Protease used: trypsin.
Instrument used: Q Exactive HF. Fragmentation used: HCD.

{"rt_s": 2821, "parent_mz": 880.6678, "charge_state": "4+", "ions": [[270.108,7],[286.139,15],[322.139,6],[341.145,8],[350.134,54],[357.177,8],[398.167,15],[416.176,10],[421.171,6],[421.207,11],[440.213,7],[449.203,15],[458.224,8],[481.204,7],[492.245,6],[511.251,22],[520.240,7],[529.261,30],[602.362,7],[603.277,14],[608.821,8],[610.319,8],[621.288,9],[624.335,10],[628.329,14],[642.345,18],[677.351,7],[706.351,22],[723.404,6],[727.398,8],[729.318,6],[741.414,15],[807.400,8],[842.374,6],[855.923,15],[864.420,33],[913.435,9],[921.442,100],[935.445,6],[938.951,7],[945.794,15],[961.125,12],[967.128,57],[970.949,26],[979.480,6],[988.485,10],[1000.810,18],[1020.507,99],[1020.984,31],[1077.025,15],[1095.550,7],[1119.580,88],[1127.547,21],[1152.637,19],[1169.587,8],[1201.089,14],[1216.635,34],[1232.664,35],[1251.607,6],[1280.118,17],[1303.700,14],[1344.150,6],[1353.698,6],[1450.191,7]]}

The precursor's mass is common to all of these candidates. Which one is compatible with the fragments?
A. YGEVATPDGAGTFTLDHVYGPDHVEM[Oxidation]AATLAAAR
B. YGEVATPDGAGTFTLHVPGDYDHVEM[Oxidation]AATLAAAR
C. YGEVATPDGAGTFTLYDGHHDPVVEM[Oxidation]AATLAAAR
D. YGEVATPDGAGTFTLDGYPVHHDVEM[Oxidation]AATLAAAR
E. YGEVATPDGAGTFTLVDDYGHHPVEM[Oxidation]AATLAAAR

Pick E, YGEVATPDGAGTFTLVDDYGHHPVEM[Oxidation]AATLAAAR.

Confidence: 0.99
What each peak is:
y6 602.362
y10 1020.507
y11 1119.580
y12 1216.635
y12++ 608.821
y13 1353.698
y13++ 677.351
y16++ 855.923
y17++ 913.435
y18++ 970.949
y20++ 1077.025
y21++ 1127.547
y22++ 1201.089
y23++ 1251.607
y24++ 1280.118
y26++ 1344.150
y28++ 1450.191
y28+++ 967.128
y29+++ 1000.810
b3 350.134
b4 449.203
b5 520.240
b6 621.288
y12-CH4SO 1152.637
y18-CH4SO++ 938.951
y21-CH4SO++ 1095.550
b6-H2O 603.277
a3 322.139
a4 421.207
a5 492.245
int. PDG 270.108
int. GEV 286.139
int. PDGA 341.145
int. GEVA 357.177
int. PDGAG 398.167